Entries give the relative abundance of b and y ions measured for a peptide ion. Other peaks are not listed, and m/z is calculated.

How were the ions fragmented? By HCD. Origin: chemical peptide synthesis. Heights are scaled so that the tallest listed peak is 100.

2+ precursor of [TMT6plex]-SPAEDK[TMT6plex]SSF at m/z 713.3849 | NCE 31
317.202 82 b1+
485.292 6 b3+
543.813 15 b6++
555.287 17 y8++
587.329 21 b7++
614.335 14 b4+
630.845 25 b8++
697.408 82 y4+
729.362 67 b5+
812.435 19 y5+
941.478 10 y6+
1012.515 7 y7+
1109.568 100 y8+

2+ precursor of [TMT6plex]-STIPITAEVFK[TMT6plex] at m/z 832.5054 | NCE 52
317.202 100 b1+
376.276 21 y1+
418.250 92 b2+
523.344 13 y2+
531.334 28 b3+
622.413 3 y3+
628.387 2 b4+
741.471 2 b5+
751.455 1 y4+
842.518 1 b6+

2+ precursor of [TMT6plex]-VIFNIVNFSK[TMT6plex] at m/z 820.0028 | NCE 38
329.239 100 b1+
376.276 28 y1+
442.323 68 b2+
463.308 36 y2+
589.391 32 b3+
610.376 28 y3+
703.434 65 b4+
724.419 47 y4+
816.518 36 b5+
823.488 44 y5+
915.586 21 b6+
936.572 14 y6+
1029.629 13 b7+
1050.615 19 y7+
1176.698 6 b8+
1197.683 24 y8+
1263.730 3 b9+
1310.767 18 y9+

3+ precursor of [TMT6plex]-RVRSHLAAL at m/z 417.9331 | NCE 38
132.102 27 y1+
203.139 12 y2+
274.176 7 y3+
321.224 2 b3++
364.740 6 b4++
386.271 2 b1+
433.270 100 b5++
433.764 41 y8++
489.812 30 b6++
525.330 33 b7++
560.849 5 b8++
728.473 1 b4+

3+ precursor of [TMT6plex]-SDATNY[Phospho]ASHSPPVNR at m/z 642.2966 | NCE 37
175.119 29 y1+
289.162 4 y2+
291.672 4 y5++
388.230 5 y3+
403.717 6 y7++
432.229 17 b2+
447.233 6 y8++
485.283 15 y4+
503.266 10 b3+
582.336 100 y5+
604.314 14 b4+
628.761 10 b9++
669.368 48 y6+
672.277 11 b10++
718.357 33 b5+
806.427 10 y7+
893.459 12 y8+
961.387 14 b6+
1032.424 8 b7+
1119.456 8 b8+

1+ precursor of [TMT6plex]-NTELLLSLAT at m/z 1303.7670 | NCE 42
344.213 18 b1+
445.261 18 b2+
574.303 100 b3+
687.387 57 b4+
800.472 29 b5+
913.556 8 b6+
1000.588 2 b7+